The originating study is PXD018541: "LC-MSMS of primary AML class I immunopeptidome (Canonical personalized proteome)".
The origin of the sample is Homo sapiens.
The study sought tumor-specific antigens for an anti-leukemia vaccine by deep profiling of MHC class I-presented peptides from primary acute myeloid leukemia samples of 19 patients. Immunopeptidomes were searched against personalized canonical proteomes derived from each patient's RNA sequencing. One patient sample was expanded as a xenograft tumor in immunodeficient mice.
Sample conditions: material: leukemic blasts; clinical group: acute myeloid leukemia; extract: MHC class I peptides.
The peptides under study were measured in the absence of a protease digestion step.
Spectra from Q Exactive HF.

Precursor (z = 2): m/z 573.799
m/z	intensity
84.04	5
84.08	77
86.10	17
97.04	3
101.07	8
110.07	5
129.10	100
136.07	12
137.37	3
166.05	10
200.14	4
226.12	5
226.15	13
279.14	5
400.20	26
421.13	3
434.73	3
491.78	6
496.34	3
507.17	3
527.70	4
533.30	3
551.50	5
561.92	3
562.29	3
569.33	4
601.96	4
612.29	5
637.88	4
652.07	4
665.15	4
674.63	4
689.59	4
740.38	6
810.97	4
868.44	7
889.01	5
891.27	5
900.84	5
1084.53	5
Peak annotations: 84.04 Q-NH3 immonium, 84.08 K-NH3 immonium, 86.10 L/I immonium, 101.07 Q immonium, 166.05 y1, 279.14 y2, 400.20 b3, 434.73 b7++, 612.29 b5, 740.38 b6, 868.44 b7
Candidates, best first: {"RQDPDKQLM[Oxidation]": "99%"}
Modifications: oxidation on M9 | Calculated monoisotopic mass: 1145.5499 Da | Share of listed intensity explained: 42% | Cleavages seen: 5 of 8 | From protein: E3 ubiquitin-protein ligase UHRF1 (UHRF1, Q96T88) | Residues: 324-332